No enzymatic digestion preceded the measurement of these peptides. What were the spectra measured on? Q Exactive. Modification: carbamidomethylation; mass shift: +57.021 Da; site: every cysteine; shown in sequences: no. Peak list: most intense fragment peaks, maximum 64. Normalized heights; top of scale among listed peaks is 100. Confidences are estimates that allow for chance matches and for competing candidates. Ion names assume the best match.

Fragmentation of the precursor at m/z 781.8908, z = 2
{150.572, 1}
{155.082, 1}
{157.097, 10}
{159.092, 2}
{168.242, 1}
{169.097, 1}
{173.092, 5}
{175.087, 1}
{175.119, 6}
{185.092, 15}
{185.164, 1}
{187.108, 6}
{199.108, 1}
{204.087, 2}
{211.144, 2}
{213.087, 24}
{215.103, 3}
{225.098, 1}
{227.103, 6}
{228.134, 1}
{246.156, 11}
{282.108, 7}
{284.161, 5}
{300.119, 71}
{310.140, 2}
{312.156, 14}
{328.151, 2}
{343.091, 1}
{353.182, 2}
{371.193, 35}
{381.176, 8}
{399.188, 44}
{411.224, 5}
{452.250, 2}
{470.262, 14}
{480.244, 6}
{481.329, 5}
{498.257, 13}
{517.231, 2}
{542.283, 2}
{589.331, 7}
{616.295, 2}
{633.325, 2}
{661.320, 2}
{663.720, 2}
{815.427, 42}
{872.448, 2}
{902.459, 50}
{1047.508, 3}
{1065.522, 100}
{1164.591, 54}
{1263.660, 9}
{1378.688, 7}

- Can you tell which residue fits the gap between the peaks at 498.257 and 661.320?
  Here the gap is 163.063, a match for tyrosine (Y) with its residue mass of 163.063.

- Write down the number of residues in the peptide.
  It has 14 residues.

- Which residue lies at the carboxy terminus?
  Arginine, R.

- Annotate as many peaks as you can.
  175.119	y1+
246.156	y2+
589.331	y5+
815.427	y7+
902.459	y8+
1065.522	y9+
1164.591	y10+
1263.660	y11+
1378.688	y12+
185.092	b2+
300.119	b3+
399.188	b4+
498.257	b5+
661.320	b6+
1047.508	y9-H2O+
282.108	b3-H2O+
381.176	b4-H2O+
480.244	b5-H2O+
157.097	a2+
371.193	a4+
470.262	a5+
633.325	a6+
187.108	int. DV-CO
199.108	int. PE-CO
213.087	int. PD
215.103	int. DV
227.103	int. PE
310.140	int. PET-H2O
312.156	int. PDV
328.151	int. PET
411.224	int. PDVV

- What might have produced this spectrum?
  SPDVVYSPETIEAR
Estimated confidence: firm